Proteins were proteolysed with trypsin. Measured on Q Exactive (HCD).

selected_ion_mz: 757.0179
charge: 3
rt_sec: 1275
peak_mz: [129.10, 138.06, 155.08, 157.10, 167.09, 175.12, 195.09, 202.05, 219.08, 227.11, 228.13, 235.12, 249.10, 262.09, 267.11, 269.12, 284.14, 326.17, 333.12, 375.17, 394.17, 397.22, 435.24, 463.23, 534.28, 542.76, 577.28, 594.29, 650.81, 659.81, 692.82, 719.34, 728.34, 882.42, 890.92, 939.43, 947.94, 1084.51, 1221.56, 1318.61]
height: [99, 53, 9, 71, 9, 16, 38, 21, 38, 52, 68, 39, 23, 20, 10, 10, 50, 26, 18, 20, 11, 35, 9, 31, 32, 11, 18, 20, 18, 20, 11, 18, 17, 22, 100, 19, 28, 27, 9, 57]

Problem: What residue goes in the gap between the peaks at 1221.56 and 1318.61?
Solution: Peak-to-peak difference 97.05; matches proline (P), residue mass 97.05.

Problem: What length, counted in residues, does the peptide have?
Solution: Number of residues: 22.

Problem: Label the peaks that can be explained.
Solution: 227.11 -> y2, 284.14 -> y3, 397.22 -> y4, 534.28 -> y5, 1084.51 -> y11, 542.76 -> y11²⁺, 1221.56 -> y12, 1318.61 -> y13, 659.81 -> y13²⁺, 728.34 -> y14²⁺, 890.92 -> y17²⁺, 947.94 -> y18²⁺, 157.10 -> b2, 228.13 -> b3, 375.17 -> b4, 882.42 -> y17-NH3²⁺, 939.43 -> y18-NH3²⁺, 129.10 -> a2, 167.09 -> int(HG-CO), 195.09 -> int(HG), 219.08 -> int(AM(ox)), 235.12 -> int(HP), 249.10 -> int(EH-H2O), 262.09 -> int(M(ox)N), 267.11 -> int(EH), 326.17 -> int(PVE), 333.12 -> int(AM(ox)N), 463.23 -> int(PVEH)

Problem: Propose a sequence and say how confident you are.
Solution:
- GVAM(ox)NPVEHPHGGGNHQHIGHA [99%]

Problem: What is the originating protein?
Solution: Large ribosomal subunit protein uL2z (RPL8A, P46286), residues 201 to 222; the same sequence is also encoded elsewhere (other genes: 3).

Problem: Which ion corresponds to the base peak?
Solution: m/z 890.92: y17²⁺, the last 17 residues (PVEHPHGGGNHQHIGHA), charge 2+.